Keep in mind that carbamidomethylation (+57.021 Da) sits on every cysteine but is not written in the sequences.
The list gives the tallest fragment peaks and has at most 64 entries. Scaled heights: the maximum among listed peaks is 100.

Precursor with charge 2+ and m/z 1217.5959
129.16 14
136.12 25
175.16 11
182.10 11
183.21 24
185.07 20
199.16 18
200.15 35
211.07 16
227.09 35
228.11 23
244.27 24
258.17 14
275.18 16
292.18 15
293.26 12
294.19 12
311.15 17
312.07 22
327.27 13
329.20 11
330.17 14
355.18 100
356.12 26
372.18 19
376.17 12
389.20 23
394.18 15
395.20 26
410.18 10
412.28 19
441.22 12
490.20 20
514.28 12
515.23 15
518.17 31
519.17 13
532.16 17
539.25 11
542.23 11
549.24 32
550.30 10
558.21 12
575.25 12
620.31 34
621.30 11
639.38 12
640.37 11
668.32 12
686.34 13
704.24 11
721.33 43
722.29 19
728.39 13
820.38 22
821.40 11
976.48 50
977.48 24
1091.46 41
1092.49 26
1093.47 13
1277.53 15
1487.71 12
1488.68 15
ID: QVTTPEQYPLSVN[+0.9840]GVVTACNQK - highly likely, 95%
Mods: deamidation on N13
Intensity explained: 50%
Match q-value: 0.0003
Source protein: UPF0502 protein YceH (yceH, Q8X8M9)
Location: 20-41
Taxon: Escherichia coli
Stretches of unproven order: Q1-V2, T4-Y8, P9-L10, S11-V12, G14-V15, Q21-K22
Assignments: 275.18 is y2 | 389.20 is y3 | 549.24 is y4 | 620.31 is y5 | 721.33 is y6 | 820.38 is y7 | 976.48 is y9 | 1091.46 is y10 | 1277.53 is y12 | 1487.71 is y14 | 228.11 is b2 | 329.20 is b3 | 258.17 is y2-NH3 | 372.18 is y3-NH3 | 532.16 is y4-NH3 | 704.24 is y6-NH3 | 211.07 is b2-NH3 | 311.15 is b3-H2O | 312.07 is b3-NH3 | 412.28 is b4-H2O | 200.15 is a2 | 639.38 is b6-NH3 or y12^2 | 136.12 is immonium Y | 550.30 is y4 iso1 | 621.30 is y5 iso1 | 722.29 is y6 iso1 | 821.40 is y7 iso1 | 977.48 is y9 iso1 | 1092.49 is y10 iso1

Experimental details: The sample material stems from Escherichia coli. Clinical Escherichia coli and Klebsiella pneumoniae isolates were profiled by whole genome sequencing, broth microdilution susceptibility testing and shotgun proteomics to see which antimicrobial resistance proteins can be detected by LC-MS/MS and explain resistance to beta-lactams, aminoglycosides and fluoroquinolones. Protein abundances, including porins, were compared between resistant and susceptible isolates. Recorded for this sample: material: cell pellet; medium: Mueller-Hinton II broth; time: overnight culture. The enzyme used for digestion was trypsin. The spectra come from Orbitrap Fusion Lumos, and fragmentation was by HCD. Expect fragment mass errors of up to 0.5 m/z.